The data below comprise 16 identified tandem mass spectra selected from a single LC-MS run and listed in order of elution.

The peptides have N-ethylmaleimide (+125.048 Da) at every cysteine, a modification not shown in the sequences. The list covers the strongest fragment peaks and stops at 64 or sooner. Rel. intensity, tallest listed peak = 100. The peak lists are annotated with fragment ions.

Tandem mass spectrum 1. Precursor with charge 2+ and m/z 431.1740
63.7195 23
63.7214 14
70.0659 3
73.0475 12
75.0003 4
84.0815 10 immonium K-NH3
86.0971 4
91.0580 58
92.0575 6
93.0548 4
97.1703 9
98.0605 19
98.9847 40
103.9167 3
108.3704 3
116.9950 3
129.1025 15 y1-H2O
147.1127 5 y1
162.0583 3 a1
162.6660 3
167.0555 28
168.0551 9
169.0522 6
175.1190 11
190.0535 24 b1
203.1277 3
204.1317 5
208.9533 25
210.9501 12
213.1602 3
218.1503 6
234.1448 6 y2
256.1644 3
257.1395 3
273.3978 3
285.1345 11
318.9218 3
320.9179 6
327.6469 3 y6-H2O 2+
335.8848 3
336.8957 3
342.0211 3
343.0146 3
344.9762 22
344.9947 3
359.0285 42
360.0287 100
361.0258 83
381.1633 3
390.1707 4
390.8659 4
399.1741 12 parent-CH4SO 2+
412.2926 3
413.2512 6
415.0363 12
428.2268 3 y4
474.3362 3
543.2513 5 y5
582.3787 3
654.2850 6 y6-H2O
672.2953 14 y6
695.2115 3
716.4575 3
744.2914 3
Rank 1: [+42.0106]-M[+15.9949]EDGHSK (0.90)

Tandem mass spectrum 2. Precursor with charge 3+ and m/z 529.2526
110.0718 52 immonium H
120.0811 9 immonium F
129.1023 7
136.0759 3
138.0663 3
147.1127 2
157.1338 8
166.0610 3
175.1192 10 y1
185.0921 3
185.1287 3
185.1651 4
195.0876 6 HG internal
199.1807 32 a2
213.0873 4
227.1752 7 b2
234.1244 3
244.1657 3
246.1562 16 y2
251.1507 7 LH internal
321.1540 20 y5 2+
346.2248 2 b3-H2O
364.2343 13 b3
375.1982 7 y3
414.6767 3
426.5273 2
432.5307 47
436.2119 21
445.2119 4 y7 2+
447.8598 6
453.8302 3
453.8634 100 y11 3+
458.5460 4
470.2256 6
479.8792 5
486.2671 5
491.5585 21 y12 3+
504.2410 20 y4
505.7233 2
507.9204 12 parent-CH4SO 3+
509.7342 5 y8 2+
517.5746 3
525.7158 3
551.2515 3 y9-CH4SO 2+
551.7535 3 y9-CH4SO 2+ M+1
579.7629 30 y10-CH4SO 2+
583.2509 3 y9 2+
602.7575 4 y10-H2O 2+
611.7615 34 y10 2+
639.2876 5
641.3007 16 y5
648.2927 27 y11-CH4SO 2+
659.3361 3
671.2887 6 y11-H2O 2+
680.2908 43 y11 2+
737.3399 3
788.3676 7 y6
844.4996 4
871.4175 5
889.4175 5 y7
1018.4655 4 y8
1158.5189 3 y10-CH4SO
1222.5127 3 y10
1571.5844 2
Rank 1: ILHGM[+15.9949]ETFHEEAR (0.99)

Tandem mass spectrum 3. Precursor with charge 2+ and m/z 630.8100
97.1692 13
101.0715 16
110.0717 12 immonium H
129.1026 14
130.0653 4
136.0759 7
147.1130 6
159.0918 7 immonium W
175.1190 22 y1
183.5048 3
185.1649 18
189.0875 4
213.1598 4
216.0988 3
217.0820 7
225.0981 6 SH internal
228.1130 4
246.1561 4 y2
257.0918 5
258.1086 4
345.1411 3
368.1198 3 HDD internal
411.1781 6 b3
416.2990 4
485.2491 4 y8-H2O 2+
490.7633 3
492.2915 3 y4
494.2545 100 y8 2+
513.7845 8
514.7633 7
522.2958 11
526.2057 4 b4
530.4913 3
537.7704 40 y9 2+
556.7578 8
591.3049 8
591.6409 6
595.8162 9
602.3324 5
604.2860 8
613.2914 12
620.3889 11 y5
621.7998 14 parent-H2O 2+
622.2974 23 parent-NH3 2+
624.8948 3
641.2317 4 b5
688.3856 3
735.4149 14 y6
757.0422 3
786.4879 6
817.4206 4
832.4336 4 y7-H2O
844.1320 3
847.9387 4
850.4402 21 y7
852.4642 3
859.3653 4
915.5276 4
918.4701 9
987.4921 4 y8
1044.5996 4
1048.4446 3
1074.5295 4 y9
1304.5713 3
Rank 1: WSHDDKFVAR (0.99)

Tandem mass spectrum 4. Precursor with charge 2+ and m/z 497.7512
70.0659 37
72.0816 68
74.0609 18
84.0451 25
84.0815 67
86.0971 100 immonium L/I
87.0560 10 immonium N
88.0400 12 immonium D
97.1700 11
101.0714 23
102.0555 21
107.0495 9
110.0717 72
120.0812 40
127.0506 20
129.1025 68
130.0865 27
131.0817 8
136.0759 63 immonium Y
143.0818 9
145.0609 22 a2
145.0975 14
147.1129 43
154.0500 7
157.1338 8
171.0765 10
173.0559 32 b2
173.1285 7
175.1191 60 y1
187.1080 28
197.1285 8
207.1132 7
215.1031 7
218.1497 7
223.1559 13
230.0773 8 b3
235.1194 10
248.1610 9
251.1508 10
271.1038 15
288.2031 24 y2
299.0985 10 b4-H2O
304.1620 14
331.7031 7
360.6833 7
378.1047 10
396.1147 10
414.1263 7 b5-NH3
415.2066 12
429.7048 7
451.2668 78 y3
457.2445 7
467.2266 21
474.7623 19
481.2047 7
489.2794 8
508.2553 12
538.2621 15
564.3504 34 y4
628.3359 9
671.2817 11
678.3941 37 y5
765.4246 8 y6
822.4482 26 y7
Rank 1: GDGSNIYLR (0.99)

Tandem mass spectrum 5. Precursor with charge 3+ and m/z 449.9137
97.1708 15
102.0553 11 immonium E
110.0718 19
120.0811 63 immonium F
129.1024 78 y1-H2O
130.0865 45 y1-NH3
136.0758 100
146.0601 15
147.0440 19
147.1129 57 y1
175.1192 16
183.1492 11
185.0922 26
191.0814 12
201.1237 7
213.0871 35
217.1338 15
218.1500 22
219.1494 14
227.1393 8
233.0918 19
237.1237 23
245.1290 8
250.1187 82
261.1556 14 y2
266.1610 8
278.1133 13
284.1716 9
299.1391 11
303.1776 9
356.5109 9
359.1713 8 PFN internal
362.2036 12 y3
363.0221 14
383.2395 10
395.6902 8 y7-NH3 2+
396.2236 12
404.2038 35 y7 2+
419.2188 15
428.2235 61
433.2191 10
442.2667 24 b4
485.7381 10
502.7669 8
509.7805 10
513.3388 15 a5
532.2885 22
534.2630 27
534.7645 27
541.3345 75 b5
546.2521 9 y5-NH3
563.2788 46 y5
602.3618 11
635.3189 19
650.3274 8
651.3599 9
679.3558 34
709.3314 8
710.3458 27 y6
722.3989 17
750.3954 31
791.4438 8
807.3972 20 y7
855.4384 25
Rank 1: KIAEVPFNSTNK (0.99)

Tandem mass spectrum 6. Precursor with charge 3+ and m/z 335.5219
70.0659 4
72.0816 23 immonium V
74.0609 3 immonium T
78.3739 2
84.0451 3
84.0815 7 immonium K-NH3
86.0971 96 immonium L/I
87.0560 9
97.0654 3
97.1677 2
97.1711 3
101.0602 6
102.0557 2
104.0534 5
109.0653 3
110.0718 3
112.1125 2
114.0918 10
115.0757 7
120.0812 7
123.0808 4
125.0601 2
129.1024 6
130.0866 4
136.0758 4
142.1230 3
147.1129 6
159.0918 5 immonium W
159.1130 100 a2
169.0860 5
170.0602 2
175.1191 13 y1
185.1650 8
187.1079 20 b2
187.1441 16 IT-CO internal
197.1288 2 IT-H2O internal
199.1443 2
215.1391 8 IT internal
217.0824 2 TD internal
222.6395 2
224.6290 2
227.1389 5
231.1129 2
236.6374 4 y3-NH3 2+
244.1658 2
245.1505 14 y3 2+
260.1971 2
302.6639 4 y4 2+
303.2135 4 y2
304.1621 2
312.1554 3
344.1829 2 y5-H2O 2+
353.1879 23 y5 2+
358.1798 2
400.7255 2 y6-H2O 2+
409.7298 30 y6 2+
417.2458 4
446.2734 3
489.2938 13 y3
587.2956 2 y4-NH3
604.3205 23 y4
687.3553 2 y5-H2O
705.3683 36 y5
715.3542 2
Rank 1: SVITDWKR (0.99)

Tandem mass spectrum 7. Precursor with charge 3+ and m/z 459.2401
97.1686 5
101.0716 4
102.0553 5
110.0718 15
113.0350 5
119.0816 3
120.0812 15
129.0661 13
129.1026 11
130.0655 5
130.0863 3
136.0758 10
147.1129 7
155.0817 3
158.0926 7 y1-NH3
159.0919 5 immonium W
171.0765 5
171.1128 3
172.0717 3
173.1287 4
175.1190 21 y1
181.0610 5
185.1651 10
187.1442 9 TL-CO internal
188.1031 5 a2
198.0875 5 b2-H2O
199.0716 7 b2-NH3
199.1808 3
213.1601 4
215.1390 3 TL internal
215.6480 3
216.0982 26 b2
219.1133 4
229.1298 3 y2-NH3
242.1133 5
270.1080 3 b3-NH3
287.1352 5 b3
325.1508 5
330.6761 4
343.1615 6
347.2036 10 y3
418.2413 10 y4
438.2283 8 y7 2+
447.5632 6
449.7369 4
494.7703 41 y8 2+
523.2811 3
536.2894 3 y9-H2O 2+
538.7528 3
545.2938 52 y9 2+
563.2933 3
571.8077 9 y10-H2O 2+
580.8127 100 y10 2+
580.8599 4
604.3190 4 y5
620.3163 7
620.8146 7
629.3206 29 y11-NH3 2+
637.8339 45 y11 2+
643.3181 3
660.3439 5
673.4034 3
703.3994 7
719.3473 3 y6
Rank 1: TNATLRDWATAR (0.99)

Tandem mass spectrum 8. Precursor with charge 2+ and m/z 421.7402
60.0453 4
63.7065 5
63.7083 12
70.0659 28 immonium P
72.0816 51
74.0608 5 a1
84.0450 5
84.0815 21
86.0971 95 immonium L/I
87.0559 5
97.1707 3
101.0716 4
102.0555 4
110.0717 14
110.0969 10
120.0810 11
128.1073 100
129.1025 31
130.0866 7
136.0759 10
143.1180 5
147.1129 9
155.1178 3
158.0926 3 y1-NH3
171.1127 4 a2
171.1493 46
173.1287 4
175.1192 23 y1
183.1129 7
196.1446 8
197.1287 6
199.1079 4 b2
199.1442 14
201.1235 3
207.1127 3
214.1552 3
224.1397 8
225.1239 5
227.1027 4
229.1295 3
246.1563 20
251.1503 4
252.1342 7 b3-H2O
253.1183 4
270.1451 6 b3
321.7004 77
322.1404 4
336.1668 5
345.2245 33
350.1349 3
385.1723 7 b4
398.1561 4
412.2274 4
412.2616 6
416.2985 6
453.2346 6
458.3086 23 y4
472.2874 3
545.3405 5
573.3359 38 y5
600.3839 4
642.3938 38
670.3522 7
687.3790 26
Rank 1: TPADGLLR (0.90)

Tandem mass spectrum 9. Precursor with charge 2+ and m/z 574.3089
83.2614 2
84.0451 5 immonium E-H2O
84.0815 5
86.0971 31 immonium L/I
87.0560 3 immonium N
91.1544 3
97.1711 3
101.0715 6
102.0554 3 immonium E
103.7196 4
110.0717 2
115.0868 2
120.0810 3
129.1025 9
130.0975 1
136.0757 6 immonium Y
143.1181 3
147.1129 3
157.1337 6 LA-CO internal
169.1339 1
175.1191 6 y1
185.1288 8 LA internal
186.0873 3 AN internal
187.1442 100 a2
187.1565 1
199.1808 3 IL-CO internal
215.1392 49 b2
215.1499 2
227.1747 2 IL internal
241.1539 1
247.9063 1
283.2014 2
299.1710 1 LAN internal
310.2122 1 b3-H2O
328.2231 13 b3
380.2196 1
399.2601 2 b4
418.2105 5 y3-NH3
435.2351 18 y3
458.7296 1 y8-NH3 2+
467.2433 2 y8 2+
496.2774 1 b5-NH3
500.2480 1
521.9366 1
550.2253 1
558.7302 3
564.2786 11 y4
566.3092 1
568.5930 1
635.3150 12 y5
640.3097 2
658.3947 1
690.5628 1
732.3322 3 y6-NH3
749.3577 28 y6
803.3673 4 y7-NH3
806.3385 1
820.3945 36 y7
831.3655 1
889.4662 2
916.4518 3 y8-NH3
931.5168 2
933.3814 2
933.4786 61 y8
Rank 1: TILANAEPYR (0.99)

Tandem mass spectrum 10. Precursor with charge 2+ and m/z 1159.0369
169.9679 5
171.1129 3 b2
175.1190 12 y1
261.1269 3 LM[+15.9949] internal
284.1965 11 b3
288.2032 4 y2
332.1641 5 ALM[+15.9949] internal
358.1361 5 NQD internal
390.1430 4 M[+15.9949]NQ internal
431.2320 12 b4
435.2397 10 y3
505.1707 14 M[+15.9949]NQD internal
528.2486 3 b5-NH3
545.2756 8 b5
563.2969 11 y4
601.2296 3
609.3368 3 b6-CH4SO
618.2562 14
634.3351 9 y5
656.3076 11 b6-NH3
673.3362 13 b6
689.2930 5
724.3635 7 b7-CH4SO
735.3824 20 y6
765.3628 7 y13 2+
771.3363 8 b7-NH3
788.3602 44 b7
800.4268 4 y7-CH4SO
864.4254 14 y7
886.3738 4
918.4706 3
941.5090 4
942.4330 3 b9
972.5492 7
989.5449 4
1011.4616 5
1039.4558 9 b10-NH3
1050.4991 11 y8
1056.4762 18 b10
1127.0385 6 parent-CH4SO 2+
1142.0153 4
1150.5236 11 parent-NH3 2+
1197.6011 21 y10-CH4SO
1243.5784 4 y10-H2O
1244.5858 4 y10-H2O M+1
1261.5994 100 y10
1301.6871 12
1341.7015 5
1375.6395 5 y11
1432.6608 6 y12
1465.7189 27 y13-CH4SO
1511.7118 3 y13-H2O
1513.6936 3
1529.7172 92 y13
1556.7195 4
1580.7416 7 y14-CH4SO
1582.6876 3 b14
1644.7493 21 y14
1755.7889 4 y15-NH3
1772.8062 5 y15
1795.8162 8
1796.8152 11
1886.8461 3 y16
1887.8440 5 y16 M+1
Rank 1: VALM[+15.9949]NQDPGNPNWETAQM[+15.9949]IR (0.99)

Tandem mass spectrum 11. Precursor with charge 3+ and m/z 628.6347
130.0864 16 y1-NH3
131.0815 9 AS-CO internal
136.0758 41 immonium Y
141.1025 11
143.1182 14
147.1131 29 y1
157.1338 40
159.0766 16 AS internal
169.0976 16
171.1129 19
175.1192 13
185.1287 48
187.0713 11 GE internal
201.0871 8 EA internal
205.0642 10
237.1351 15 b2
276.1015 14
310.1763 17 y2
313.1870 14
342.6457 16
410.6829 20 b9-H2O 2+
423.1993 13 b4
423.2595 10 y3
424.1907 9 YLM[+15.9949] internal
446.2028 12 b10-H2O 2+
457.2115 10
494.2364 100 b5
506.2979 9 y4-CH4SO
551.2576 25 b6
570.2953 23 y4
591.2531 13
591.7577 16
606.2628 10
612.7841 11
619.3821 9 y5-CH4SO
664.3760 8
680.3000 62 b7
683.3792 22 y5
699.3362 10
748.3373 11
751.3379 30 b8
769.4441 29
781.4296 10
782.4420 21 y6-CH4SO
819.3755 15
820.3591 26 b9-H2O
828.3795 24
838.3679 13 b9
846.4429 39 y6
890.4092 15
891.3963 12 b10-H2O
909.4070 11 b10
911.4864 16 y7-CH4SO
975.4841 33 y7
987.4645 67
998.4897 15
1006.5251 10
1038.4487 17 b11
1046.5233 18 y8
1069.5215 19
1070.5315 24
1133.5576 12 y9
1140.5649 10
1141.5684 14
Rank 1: HVGEAGEASAEYLM[+15.9949]LYK (0.99)

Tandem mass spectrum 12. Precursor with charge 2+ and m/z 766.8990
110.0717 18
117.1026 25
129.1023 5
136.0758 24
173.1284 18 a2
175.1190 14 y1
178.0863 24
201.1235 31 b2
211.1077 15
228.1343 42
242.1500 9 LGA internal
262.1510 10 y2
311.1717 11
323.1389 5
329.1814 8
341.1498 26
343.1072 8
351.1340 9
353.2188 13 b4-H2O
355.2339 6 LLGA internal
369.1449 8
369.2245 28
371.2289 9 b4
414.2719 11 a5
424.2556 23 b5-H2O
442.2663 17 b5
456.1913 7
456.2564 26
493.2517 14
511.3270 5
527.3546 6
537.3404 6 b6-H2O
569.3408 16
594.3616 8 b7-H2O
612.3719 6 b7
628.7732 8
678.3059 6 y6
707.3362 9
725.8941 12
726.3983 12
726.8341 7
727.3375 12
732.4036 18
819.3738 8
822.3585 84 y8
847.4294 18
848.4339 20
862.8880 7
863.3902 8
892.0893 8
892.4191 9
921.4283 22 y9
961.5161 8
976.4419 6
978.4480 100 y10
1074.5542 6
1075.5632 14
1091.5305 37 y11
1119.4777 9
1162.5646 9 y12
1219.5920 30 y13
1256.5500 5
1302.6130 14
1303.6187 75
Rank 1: SLLGALGVGSSAEESR (0.99)
Probable second peptide in the scan: VQCNLDYISPPR [z=2] - b2 228.1343, y3 369.2245, b3 456.1913, y4 456.2564, y5 569.3408, y6 732.4036, y7 847.4294, y9 1074.5542, y10 1302.6130

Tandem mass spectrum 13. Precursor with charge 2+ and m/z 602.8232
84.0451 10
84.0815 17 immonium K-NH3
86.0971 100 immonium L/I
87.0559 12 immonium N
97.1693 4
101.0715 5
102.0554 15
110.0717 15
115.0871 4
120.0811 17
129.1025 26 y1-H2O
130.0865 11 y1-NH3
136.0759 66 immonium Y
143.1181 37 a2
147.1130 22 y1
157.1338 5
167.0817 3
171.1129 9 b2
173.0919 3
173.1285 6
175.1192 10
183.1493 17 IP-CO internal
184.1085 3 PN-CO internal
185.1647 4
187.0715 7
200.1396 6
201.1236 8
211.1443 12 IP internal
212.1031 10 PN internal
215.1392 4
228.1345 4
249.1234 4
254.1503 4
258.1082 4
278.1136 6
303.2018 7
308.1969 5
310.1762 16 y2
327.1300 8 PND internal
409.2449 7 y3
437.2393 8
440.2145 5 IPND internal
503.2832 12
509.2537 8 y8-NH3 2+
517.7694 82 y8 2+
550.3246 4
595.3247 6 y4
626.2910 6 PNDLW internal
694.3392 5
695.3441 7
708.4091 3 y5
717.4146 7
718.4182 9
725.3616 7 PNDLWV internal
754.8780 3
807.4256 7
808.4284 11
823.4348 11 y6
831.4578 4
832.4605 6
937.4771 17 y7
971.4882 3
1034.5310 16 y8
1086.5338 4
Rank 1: GIPNDLWVYK (0.99)

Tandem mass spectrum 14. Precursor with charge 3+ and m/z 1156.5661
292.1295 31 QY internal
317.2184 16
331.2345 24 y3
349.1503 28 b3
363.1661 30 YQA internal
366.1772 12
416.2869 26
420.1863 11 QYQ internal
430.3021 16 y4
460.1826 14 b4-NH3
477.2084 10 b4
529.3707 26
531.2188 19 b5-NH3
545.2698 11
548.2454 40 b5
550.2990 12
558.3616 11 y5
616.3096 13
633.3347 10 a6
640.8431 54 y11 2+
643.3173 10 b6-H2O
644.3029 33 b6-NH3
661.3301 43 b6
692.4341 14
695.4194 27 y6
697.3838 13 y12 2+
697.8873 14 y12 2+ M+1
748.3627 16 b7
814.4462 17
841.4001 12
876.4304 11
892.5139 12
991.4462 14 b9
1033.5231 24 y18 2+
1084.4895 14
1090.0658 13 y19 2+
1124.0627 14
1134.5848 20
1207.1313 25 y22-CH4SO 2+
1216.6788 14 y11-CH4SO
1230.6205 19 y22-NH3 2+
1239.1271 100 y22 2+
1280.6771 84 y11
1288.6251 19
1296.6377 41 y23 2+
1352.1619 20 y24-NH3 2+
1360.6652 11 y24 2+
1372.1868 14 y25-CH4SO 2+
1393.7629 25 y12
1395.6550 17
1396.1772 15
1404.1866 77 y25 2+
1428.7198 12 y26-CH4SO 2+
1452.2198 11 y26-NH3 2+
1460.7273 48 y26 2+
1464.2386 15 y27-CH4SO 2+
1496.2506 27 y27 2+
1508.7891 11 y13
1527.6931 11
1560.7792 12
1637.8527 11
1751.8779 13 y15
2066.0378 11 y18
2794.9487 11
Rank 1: GQYQALSQDPNSLSNLDQDLPNNM[+15.9949]IHQVAIK (0.99)

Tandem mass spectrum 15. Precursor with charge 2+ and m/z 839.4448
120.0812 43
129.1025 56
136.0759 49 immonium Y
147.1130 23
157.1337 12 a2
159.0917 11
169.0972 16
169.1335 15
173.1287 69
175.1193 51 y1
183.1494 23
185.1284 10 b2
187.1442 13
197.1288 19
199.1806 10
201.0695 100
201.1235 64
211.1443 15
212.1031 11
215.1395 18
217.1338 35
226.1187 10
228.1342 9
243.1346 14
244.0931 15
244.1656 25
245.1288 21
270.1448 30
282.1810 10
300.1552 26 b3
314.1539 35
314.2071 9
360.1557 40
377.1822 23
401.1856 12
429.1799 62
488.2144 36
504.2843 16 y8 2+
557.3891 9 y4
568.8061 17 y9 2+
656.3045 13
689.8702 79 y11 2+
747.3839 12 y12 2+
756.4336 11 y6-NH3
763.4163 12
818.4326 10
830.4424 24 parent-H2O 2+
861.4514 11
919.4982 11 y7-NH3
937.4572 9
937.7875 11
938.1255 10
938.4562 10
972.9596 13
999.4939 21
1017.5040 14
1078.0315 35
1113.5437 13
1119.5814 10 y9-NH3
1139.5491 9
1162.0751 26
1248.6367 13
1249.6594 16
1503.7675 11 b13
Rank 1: LADLEEAYSELLRR (0.90)

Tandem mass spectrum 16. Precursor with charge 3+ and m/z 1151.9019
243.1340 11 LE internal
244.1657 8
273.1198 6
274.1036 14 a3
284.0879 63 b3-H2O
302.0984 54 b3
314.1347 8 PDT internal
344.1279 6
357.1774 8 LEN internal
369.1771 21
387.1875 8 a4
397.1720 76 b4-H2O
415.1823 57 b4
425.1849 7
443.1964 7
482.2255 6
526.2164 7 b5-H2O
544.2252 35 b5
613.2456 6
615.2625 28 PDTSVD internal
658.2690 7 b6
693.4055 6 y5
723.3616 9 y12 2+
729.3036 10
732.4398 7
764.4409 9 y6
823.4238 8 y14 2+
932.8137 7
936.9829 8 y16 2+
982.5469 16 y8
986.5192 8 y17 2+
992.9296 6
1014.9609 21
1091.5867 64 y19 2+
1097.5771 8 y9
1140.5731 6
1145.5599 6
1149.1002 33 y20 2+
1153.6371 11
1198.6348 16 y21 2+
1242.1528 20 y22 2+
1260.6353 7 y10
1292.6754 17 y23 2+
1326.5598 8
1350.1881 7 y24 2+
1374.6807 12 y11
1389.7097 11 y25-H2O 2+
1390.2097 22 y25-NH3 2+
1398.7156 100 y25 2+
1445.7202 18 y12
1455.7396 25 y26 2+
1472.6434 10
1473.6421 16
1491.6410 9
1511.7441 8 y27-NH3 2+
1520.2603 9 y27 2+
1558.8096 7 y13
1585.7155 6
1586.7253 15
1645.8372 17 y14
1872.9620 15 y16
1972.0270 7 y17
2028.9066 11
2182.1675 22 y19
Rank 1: [+42.0106]-GDSLENPDTSVDPIVNLSIANYDAFANYLRK (0.99)

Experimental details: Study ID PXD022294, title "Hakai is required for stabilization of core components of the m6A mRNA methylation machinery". Sample organism: Drosophila melanogaster. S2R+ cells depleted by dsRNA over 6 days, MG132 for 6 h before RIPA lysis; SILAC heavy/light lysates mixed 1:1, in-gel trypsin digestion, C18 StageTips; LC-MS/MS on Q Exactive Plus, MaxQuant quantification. Experimental condition: strain: S2R+; material: cells; genotype: control knockdown (lacZ dsRNA). Protein cleavage by trypsin. Fragmentation was carried out by HCD, with Q Exactive Plus as the instrument.